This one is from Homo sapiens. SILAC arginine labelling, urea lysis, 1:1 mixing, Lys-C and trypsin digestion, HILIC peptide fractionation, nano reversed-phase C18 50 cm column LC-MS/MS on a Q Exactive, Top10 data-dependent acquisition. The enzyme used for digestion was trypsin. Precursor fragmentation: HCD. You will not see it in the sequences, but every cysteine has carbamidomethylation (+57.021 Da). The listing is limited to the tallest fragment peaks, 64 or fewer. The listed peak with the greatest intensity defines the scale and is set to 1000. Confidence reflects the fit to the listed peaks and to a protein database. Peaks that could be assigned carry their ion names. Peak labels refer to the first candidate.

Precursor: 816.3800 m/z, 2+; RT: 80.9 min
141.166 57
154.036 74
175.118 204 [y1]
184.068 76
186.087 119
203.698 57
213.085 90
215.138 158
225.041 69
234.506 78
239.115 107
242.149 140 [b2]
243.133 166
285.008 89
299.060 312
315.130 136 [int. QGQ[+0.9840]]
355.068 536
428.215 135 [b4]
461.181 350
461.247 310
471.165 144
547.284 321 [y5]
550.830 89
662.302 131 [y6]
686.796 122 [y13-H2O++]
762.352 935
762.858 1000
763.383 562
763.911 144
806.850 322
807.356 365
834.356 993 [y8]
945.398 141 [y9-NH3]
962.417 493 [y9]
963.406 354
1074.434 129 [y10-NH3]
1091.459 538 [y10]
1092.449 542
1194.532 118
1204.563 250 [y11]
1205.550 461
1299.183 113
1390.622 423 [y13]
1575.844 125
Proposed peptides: {"LQGQ[+0.9840]LEQGDDTAAER": "90%", "LQ[+0.9840]GQLEQGDDTAAER": "10%"}
PTMs: deamidation on Q4
Calculated mass: 1630.7435 Da
Error: +1.2 ppm
Protein's organism: Homo sapiens
Stretches of unproven order: L1-Q2, G3-Q4, G8-D9, T11-E14